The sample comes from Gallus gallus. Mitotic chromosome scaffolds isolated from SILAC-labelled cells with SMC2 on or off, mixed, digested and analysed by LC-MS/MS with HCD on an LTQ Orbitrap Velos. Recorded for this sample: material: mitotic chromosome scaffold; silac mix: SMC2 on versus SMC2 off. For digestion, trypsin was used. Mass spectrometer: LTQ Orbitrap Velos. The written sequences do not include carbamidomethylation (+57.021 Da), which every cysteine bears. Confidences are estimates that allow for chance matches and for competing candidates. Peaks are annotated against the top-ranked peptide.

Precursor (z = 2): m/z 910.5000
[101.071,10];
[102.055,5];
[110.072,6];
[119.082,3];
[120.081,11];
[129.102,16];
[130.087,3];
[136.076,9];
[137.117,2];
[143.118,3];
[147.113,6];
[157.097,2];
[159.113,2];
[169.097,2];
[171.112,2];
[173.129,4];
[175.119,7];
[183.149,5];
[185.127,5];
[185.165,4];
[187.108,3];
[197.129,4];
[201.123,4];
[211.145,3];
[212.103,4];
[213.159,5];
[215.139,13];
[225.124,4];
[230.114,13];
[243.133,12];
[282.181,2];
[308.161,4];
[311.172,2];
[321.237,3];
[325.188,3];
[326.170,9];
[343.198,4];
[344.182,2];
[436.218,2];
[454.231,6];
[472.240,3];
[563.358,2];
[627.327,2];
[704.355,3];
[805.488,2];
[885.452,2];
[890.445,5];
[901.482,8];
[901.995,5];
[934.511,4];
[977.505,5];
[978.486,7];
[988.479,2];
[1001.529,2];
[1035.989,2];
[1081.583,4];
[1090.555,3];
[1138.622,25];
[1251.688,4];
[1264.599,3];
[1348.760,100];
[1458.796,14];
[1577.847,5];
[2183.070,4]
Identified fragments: 185.127 is y1 +R(+10), 321.237 is y2 +K(+8), 563.358 is y4 +IE, 805.488 is y6 +LE, 1081.583 is y8 +FE, 1138.622 is y9 +G, 1251.688 is y10 +I, 1348.760 is y11 +P, 1577.847 is y13 +TQ, 243.133 is b2 +EL, 344.182 is b3 +T, 472.240 is b4 +Q, 1458.796 is y12-H2O, 225.124 is b2-H2O, 326.170 is b3-H2O, 454.231 is b4-H2O, 102.055 is a1, 215.139 is a2, 901.482 is prec-H2O^2, 901.995 is prec-NH3^2, 143.118 is IG-CO internal, 171.112 is IG internal, 183.149 is PI-CO internal, 211.145 is PI internal, 212.103 is TQ-H2O internal, 230.114 is TQ internal, 325.188 is LTQ-H2O internal, 343.198 is LTQ internal, 101.071 is immonium Q, 120.081 is immonium F
Top hit: ELTQPIGFELEIEK(+8)R(+10)
Conf.: almost certain
Mods: a heavy SILAC label on K14 and a heavy SILAC label on R15
Molecular formula: C69[13C]12H132N14[15N]6O26
Precursor mass error: +0.4 ppm
Share of listed intensity explained: 68%
Backbone bonds with an ion: 10 of 14
Measured neutral mass: 1818.985 Da
Order taken from the database: E1-L2, F8-E9, L10-E11, I12-E13